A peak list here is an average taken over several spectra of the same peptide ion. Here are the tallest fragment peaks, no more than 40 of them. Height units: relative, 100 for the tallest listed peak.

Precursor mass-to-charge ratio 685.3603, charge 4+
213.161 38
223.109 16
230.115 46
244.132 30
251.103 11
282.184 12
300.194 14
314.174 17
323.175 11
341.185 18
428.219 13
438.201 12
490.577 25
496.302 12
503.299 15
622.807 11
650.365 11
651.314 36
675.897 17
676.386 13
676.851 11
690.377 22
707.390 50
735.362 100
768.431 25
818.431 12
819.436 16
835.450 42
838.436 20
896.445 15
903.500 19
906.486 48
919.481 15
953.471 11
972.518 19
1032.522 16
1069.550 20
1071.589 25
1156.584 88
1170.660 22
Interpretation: YKAQGIELPAVVPAGPDNPMGHHAIR (90%)
Modifications: none | Calculated monoisotopic mass: 2737.4122 Da | Bond coverage: 9 of 25 | Order not fixed by the main ion series: Y1-L8, P9-A10, P13-A14, P16-D17, N18-M20, G21-H22, H23-R26
Interpreted peaks: [(282.184, "int. LPA"), (323.175, "int. PAGP"), (428.219, "int. QGIE"), (438.201, "int. PAGPD"), (490.577, "y14(3+)"), (496.302, "y4"), (622.807, "y11(2+)"), (651.314, "y12(2+)"), (690.377, "y6"), (735.362, "y14(2+)"), (903.500, "b8"), (1032.522, "y9"), (1071.589, "b10"), (1170.660, "b11")]

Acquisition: Source species: Escherichia coli. The experiment used HCD for fragmentation.